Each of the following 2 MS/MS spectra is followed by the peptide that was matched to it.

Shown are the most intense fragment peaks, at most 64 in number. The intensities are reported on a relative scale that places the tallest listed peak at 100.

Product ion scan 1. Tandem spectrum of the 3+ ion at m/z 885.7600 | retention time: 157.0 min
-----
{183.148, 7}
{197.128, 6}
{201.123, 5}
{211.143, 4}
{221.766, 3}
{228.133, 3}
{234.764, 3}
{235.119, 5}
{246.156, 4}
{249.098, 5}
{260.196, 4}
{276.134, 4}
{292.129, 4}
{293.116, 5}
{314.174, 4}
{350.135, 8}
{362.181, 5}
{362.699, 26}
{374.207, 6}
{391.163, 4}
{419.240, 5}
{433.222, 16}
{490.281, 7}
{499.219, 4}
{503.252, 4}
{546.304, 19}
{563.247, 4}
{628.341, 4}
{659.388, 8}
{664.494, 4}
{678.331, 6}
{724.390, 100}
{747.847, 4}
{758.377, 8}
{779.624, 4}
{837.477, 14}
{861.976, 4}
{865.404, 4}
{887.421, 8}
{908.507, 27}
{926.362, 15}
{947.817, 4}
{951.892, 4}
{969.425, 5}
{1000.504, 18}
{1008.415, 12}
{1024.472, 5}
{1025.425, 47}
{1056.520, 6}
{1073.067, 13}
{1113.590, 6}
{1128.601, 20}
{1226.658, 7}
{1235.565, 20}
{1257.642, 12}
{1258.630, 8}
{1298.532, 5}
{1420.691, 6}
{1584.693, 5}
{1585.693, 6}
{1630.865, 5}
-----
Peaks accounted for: 183.148 internal-PI-CO | 197.128 internal-VP | 201.123 internal-VT | 211.143 internal-PI | 235.119 internal-PH | 292.129 internal-GYA | 293.116 internal-YE | 314.174 y5++ | 350.135 internal-YEG | 362.699 y6++ | 374.207 internal-PIY | 419.240 y3 | 490.281 y4 | 503.252 internal-PIYE | 724.390 y6 | 837.477 y7 | 908.507 y8 | 926.362 b9 | 1008.415 b10-NH3 | 1025.425 b10 | 1128.601 y10 | 1235.565 b12 | 1257.642 y11 | 1420.691 y12 | 1584.693 b15 | 1585.693 b15 isotope | 1630.865 y14
Proposed peptide: [Carbamyl]-DSGDGVTHNVPIYEGYALPHAIMR
How sure: almost certain, 99%
Alternatives: none
Elemental formula: C116H175N33O37S | Calculated mass: 2654.2547 Da | Measured neutral mass: 2654.258 Da

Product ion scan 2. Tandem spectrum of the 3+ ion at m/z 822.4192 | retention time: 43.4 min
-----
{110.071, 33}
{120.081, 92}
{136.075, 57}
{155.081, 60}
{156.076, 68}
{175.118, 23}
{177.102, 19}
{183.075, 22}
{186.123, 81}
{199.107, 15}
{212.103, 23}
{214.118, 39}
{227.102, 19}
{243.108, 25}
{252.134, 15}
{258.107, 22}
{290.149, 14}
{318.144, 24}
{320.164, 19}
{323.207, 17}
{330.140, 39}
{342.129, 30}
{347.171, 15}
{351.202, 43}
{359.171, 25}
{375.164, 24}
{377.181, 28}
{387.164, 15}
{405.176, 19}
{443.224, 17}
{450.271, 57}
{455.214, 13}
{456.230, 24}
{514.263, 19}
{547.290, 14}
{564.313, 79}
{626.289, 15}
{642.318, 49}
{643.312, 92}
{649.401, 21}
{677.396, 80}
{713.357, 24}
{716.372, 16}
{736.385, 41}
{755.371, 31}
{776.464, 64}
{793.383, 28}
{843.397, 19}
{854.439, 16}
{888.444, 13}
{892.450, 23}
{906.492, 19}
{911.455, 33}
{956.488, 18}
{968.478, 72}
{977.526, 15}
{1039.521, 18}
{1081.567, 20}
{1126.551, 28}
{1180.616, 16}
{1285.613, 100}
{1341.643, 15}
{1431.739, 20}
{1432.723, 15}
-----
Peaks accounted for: 110.071 imm. H | 120.081 imm. F | 136.075 imm. Y | 155.081 internal-PG | 156.076 y1 | 183.075 b2-H2O | 186.123 internal-VN-CO | 199.107 internal-PT | 214.118 internal-VN | 243.108 y2 | 252.134 internal-PPG | 258.107 b3 | 318.144 internal-PGY | 330.140 y3 | 351.202 internal-PPGV | 375.164 internal-PGYG | 377.181 a4 | 387.164 b4-H2O | 405.176 b4 | 443.224 y4 | 450.271 internal-PPGVV | 456.230 y10++ | 514.263 y5 | 564.313 internal-PPGVVN | 642.318 y7 | 643.312 y14++ | 713.357 y8 | 755.371 b8 | 854.439 b9 | 911.455 y10 | 968.478 b10 | 1081.567 b11 | 1285.613 y14
Proposed peptide: EAGFPPGVVNIVPGYGPTAGAAISSH
How sure: almost certain, 99%
Alternatives: none
Elemental formula: C112H169N29O34 | Calculated mass: 2464.2387 Da | Organism: Homo sapiens | Measured neutral mass: 2464.236 Da

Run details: The sample was obtained from Homo sapiens. Which fragmentation method? HCD.